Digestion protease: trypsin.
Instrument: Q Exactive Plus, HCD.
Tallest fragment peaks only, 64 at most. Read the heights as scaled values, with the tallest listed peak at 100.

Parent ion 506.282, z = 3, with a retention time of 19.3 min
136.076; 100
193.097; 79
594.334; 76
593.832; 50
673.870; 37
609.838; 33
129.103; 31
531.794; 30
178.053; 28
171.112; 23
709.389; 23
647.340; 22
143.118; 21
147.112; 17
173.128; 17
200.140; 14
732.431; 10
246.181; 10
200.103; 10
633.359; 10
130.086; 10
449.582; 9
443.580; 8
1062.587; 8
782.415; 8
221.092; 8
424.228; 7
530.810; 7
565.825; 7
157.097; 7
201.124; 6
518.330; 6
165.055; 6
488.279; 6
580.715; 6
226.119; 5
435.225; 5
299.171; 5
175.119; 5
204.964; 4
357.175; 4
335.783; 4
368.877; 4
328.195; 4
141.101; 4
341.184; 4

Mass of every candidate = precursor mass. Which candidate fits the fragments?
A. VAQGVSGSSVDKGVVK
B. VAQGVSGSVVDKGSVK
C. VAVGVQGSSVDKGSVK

VAQGVSGSVVDKGSVK, choice B. Counting the matched b and y ions gives 11 for A, 13 for B and 8 for C.

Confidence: almost certain
Peaks accounted for: 673.870 is y14++; 609.838 is y13++; 129.103 is y1-H2O; 531.794 is y11++; 171.112 is b2; 709.389 is y15++; 143.118 is a2; 147.112 is y1; 732.431 is y7; 246.181 is y2; 633.359 is y6; 130.086 is y1-NH3; 449.582 is y14+++; 1062.587 is y11; 518.330 is y5; 488.279 is y10++; 299.171 is b3